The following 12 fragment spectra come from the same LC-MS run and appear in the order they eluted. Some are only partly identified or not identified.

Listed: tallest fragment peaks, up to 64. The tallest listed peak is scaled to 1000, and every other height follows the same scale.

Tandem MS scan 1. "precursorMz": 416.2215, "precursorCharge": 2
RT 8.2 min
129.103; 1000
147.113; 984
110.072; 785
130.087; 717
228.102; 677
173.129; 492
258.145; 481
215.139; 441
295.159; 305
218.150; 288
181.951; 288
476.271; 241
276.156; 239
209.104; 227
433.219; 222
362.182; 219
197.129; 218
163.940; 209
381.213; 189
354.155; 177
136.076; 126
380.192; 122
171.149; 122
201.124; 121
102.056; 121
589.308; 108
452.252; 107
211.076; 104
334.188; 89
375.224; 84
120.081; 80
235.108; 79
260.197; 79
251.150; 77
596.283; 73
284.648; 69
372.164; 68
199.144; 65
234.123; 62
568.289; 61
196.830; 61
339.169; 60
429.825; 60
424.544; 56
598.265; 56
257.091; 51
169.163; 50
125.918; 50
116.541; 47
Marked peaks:
ion	m/z
y1 +K	147.11
y2 +A	218.15
y3 +Y	381.21
y4 +A	452.25
y5 +H	589.31
y5²⁺	295.16
b3 +ELH	380.19
y1-H2O	129.10
y1-NH3	130.09
y2-NH3	201.12
b3-H2O	362.18
b4-H2O	433.22
b5-H2O	596.28
a1	102.06
a2	215.14
internal HA	209.10
internal AY	235.11
internal LH	251.15
internal HAY	372.16
Imm-H	110.07
Imm-Y	136.08
Ranking:
- ELHAYAK [good, 90%]
Elemental formula: C38H58N10O11
Precursor error: -0.2 ppm
Explained intensity: 60%
Order not fixed by the main ion series: E1-L2

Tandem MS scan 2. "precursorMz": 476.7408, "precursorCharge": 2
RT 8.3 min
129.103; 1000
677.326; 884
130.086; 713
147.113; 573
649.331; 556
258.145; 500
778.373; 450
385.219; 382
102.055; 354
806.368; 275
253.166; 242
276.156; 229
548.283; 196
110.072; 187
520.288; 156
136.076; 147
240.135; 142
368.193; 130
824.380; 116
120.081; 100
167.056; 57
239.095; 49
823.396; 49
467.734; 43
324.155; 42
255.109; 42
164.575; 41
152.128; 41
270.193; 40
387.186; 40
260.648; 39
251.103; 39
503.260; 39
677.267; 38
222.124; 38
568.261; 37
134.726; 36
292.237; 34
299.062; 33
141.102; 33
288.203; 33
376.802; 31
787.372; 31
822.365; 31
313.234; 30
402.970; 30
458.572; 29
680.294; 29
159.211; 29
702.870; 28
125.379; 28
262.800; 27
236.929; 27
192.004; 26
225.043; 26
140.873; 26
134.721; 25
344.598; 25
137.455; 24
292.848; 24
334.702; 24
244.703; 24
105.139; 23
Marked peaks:
ion	m/z
y1 +K	147.11
y2 +E	276.16
y4 +YE	568.26
b2 +LR	270.19
b3 +D	385.22
b4 +Y	548.28
b5 +E	677.33
b6 +E	806.37
y1-H2O	129.10
y1-NH3	130.09
y2-H2O	258.15
y3-H2O	387.19
y6-NH3	822.37
b2-NH3	253.17
b3-NH3	368.19
a4	520.29
a5	649.33
a6	778.37
parent-H2O²⁺	467.73
Imm-E	102.06
Imm-Y	136.08
Ranking:
- LRDYEEK [firm, 98%]
Elemental formula: C41H65N11O15
Precursor error: +0.9 ppm
Explained intensity: 80%
Order not fixed by the main ion series: L1-R2

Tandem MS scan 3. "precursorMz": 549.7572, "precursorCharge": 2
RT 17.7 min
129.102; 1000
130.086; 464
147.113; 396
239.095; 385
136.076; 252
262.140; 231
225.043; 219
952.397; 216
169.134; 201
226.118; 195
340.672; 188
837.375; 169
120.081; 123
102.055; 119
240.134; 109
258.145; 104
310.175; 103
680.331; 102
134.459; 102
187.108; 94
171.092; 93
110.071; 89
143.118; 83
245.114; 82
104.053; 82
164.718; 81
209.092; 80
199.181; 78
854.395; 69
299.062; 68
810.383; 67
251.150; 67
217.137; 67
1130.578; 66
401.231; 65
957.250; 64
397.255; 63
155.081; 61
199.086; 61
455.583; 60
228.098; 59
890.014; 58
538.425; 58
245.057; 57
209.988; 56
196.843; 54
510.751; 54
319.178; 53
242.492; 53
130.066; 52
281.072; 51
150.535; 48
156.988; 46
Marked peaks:
ion	m/z
y1 +K	147.11
y2 +D	262.14
y6	854.40
b3 +LMR	401.23
b6 +C(cam)FE	837.38
b7 +D	952.40
y1-H2O	129.10
y1-NH3	130.09
y2-NH3	245.11
a2	217.14
Imm-E	102.06
Imm-M	104.05
Imm-F	120.08
Ranking:
- LMRC(cam)FEDK [fair, 65%]

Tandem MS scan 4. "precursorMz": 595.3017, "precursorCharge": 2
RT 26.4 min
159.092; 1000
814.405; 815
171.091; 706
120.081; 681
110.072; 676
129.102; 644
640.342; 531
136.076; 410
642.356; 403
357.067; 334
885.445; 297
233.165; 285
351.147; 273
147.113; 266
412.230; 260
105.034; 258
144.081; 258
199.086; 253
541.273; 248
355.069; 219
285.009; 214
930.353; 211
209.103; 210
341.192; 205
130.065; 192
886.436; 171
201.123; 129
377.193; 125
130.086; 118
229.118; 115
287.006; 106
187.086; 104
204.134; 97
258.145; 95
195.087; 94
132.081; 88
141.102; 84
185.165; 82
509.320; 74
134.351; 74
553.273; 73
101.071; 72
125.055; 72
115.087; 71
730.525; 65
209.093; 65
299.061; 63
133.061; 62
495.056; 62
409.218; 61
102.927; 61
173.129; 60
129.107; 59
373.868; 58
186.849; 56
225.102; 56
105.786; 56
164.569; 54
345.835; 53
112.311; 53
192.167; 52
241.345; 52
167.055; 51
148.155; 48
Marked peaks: no assignments
Ranking: unassigned

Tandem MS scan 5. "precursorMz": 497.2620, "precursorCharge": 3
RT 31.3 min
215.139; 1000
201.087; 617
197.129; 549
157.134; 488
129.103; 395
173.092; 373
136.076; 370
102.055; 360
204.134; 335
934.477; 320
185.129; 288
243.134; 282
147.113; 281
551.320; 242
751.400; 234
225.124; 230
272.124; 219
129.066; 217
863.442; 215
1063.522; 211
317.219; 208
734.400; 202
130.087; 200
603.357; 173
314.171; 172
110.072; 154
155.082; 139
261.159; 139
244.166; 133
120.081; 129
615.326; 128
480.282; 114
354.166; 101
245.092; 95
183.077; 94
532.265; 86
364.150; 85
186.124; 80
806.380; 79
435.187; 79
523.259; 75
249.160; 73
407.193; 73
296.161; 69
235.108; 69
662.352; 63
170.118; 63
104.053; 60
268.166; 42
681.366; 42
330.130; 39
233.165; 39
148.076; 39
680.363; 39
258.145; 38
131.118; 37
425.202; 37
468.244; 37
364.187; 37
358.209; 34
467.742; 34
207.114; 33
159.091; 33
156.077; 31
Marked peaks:
ion	m/z
y1 +K	147.11
y5	603.36
y6 +M	734.40
y7 +E	863.44
y8 +A	934.48
y8²⁺	467.74
y9 +E	1063.52
y9²⁺	532.27
b2 +IA	185.13
b3 +E	314.17
y1-H2O	129.10
y1-NH3	130.09
y2-NH3	258.15
y3-H2O	358.21
y9-H2O²⁺	523.26
b3-H2O	296.16
a2	157.13
internal EAE	330.13
Imm-E	102.06
Imm-M	104.05
y8²⁺ 13C	468.24
Ranking:
- IAEIEAEMARTQK [firm, 99%]
Elemental formula: C62H108N18O22S
Precursor error: +2.4 ppm
Explained intensity: 34%
Order not fixed by the main ion series: I1-A2, A9-Q12
Likely interfering peptide: EIAEAYLGK/2 at m/z 497.27, with y2 204.13, b2 243.13, y3 317.22, y4 480.28, y5 551.32, y6 680.36, y7 751.40

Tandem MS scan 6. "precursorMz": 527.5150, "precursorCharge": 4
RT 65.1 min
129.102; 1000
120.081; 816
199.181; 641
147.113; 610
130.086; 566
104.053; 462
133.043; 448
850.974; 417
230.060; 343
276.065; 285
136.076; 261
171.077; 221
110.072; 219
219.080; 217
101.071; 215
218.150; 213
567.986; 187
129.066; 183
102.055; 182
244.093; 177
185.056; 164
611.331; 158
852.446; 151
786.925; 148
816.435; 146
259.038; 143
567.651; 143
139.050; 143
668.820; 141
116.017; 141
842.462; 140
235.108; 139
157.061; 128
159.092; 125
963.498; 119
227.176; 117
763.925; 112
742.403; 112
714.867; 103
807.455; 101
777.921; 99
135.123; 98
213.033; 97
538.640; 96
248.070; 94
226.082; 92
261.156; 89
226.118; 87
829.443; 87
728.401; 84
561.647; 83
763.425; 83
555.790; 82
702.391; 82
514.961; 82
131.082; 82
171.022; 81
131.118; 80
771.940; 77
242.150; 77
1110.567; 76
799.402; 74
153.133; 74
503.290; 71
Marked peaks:
ion	m/z
y1 +K	147.11
y2 +A	218.15
y12²⁺	771.94
y12³⁺	514.96
y13²⁺ +A	807.46
y13³⁺	538.64
y14²⁺ +S	850.97
y14³⁺	567.65
y15³⁺ +M	611.33
b2 +C(cam)D	276.07
y1-H2O	129.10
y1-NH3	130.09
y12-NH3²⁺	763.43
y14-NH3²⁺	842.46
a1	133.04
a2	248.07
Imm-Q	101.07
Imm-M	104.05
Imm-H	110.07
Imm-Y	136.08
y14³⁺ 13C	567.99
y12-NH3²⁺ 13C	763.93
Ranking:
- C(cam)DMSALQRVLYRHMQAK [good, 90%]
Elemental formula: C88H147N29O25S3
Precursor error: +1.1 ppm
Explained intensity: 48%
Order not fixed by the main ion series: C1-D2, L6-Q15

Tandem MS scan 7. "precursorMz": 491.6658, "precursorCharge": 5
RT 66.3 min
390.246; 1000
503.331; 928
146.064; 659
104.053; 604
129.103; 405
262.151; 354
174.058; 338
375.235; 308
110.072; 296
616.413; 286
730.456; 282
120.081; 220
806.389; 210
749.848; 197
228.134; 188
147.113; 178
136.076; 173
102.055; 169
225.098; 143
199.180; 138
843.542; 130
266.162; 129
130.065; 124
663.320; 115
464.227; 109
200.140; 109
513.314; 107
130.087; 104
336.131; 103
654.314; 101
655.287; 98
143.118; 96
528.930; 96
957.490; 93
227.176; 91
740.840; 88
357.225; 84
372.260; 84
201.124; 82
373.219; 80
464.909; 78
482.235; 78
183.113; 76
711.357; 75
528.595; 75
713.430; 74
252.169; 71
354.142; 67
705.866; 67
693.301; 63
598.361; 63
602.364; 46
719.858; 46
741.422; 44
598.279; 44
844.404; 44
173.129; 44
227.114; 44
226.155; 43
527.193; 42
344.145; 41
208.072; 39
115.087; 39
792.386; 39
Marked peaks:
ion	m/z
y1 +K	147.11
y3 +SR	390.25
y4 +I	503.33
y4²⁺	252.17
y5 +I	616.41
y6 +N	730.46
y7 +L	843.54
b1 +(ac)-M	174.06
b4 +ESH	527.19
b5 +K	655.29
b12²⁺	693.30
b13²⁺ +L	749.85
b14²⁺ +I	806.39
y1-H2O	129.10
y1-NH3	130.09
y3-NH3	373.22
y6-NH3	713.43
b13-H2O²⁺	740.84
a1	146.06
internal IS-CO	173.13
internal IS-H2O	183.11
internal LI-CO	199.18
internal LN-CO	200.14
internal IS	201.12
internal SH	225.10
internal KP	226.16
internal LI	227.18
internal LN	228.13
internal HK	266.16
internal ESH-H2O	336.13
internal DDL	344.15
internal ESH	354.14
internal ISR	357.23
internal ESHK	482.24
Imm-E	102.06
Imm-M	104.05
Imm-H	110.07
Ranking:
- (ac)-MESHKPSTSKDDLILNIISRK [firm, 99%]
Elemental formula: C105H180N30O35S
Precursor error: -0.9 ppm
Explained intensity: 74%
Order not fixed by the main ion series: E2-H4, P6-D12, S19-R20

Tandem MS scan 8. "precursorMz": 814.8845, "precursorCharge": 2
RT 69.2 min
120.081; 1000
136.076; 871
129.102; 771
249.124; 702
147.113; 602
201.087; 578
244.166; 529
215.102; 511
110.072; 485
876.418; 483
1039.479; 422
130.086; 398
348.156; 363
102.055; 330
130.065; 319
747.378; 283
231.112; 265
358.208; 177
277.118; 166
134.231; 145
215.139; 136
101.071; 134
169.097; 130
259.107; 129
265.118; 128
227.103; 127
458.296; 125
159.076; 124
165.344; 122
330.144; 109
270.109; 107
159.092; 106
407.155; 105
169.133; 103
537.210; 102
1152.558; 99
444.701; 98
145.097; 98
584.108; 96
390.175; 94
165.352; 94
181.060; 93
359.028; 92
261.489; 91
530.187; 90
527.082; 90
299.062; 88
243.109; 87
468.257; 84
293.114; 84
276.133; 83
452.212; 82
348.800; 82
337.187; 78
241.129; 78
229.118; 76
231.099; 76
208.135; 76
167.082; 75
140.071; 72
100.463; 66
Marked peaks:
ion	m/z
y1 +K	147.11
y2 +P	244.17
y3 +N	358.21
y6 +NFQ	747.38
y7 +E	876.42
y8 +Y	1039.48
y9 +L	1152.56
b2 +EF	277.12
b3 +A	348.16
y1-H2O	129.10
y1-NH3	130.09
y4-H2O	468.26
b2-H2O	259.11
b3-H2O	330.14
a1	102.06
a2	249.12
internal AE	201.09
internal QN	243.11
internal YE-CO	265.12
internal FQ	276.13
internal YE	293.11
internal NFQ	390.18
internal YEN	407.16
Imm-Q	101.07
Imm-F	120.08
Imm-Y	136.08
Ranking:
- EFAELYENFQNPK [firm, 99%]
Elemental formula: C75H105N17O24
Precursor error: +1.6 ppm
Explained intensity: 66%
Order not fixed by the main ion series: E1-F2, N8-Q10

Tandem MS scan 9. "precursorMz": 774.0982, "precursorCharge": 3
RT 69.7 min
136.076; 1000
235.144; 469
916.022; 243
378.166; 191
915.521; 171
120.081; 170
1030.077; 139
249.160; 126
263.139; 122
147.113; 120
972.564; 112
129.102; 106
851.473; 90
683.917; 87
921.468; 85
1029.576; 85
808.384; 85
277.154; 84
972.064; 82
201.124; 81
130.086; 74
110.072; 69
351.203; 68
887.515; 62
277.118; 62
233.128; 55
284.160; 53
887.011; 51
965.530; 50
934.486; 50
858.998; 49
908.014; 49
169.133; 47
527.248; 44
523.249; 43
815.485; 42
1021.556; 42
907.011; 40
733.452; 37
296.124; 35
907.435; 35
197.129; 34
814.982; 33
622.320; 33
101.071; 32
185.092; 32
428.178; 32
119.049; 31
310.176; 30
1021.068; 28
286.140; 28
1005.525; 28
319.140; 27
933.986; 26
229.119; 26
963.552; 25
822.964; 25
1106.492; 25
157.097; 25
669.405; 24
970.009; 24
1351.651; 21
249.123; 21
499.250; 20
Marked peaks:
ion	m/z
y1 +K	147.11
y12²⁺	683.92
y13²⁺ +V	733.45
y14²⁺ +Y	814.98
y16²⁺ +GS	887.01
y17²⁺ +G	915.52
y18²⁺ +L	972.06
y19²⁺ +D	1029.58
b2 +YV	263.14
b3 +D	378.17
y1-H2O	129.10
y1-NH3	130.09
y2-NH3	201.12
y17-NH3²⁺	907.01
y18-NH3²⁺	963.55
y19-NH3²⁺	1021.07
a2	235.14
internal VG	157.10
internal DL	229.12
internal DLG	286.14
Imm-Q	101.07
Imm-Y	136.08
y14²⁺ 13C	815.49
y16²⁺ 13C	887.52
y17²⁺ 13C	916.02
y18²⁺ 13C	972.56
y19²⁺ 13C	1030.08
Ranking:
- YVDLGGSYVGPTQNRILRLAK [good, 90%]
Elemental formula: C104H170N30O30
Precursor error: +1.2 ppm
Explained intensity: 66%
Order not fixed by the main ion series: Y1-V2, G6-S7, G10-A20
Likely interfering peptide: VPSENVLGEVGDGFK/2 at m/z 773.89, with b2 197.13, b3 284.16, y3 351.20, y5 523.25, b5 527.25, y6 622.32, y8 808.38, y9 921.47

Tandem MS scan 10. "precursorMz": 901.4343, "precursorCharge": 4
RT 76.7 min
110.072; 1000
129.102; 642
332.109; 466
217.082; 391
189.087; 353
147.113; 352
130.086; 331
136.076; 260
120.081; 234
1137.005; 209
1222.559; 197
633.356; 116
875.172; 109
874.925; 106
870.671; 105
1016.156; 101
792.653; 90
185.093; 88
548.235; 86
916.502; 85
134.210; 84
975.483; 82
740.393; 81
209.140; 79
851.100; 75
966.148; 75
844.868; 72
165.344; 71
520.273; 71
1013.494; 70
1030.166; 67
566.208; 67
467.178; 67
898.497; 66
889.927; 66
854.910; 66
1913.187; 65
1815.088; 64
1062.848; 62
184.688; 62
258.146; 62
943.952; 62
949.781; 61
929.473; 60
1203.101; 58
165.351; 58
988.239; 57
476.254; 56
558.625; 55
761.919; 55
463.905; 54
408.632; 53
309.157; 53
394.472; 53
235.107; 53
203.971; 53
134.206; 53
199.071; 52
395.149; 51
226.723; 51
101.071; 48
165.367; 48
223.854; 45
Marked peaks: no assignments
Ranking: no confident match

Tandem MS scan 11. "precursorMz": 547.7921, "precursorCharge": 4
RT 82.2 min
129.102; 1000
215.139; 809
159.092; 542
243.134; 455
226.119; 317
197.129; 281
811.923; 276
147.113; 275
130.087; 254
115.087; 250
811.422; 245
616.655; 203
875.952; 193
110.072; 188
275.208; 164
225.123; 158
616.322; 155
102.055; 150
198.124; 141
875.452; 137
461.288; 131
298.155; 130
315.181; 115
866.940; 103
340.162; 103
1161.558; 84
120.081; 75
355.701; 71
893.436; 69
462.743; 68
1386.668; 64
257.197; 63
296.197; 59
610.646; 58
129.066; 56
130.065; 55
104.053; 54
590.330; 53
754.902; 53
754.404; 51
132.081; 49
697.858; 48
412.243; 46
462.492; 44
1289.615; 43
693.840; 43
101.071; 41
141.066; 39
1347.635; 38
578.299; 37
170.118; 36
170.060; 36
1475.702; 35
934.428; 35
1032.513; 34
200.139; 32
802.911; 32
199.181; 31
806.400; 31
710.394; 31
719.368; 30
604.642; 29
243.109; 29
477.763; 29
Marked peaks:
ion	m/z
y1 +K	147.11
y2 +K	275.21
y3 +W	461.29
y4 +E	590.33
y5 +E	719.37
y6 +S	806.40
y7 +S	893.44
y11²⁺	697.86
y12²⁺ +L	754.40
y13²⁺ +N	811.42
y14²⁺ +Q	875.45
y15³⁺ +P	616.32
y15⁴⁺	462.49
b2 +EL	243.13
y1-H2O	129.10
y1-NH3	130.09
y2-H2O	257.20
y13-NH3²⁺	802.91
y14-NH3²⁺	866.94
b2-H2O	225.12
a1	102.06
a2	215.14
internal VP	197.13
internal PQ-CO	198.12
internal PQ	226.12
internal QN	243.11
internal WK	315.18
internal PQN	340.16
internal PQNLTR	710.39
Imm-Q	101.07
Imm-M	104.05
Imm-W	159.09
y15⁴⁺ 13C	462.74
y15³⁺ 13C	616.66
y12²⁺ 13C	754.90
y13²⁺ 13C	811.92
y14²⁺ 13C	875.95
Ranking:
- ELVPQNLTRLMSSEEWKK [firm, 99%]
Elemental formula: C96H158N26O30S
Precursor error: +1.6 ppm
Explained intensity: 80%
Order not fixed by the main ion series: E1-L2, T8-M11

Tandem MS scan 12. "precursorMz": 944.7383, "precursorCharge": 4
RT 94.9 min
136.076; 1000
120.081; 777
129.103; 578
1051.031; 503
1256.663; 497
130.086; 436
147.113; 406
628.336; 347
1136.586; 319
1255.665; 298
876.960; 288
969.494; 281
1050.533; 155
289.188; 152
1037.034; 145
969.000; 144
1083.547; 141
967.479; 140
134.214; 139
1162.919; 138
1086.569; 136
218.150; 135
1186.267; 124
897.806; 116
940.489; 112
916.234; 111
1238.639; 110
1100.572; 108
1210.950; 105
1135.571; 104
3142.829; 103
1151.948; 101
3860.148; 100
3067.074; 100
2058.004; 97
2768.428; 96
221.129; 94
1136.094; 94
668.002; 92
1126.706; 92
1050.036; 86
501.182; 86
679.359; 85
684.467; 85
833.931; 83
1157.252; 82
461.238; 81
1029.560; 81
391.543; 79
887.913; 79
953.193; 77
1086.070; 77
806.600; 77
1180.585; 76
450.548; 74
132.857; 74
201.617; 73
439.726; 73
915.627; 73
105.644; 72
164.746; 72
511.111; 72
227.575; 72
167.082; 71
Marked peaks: no assignments
Ranking: unidentified

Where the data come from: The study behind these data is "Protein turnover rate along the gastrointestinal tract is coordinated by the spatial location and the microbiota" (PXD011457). The sample is from Mus musculus. Conditions of this sample: fraction: SAX fraction pH 3. Digestion: trypsin. The fragmentation method was HCD.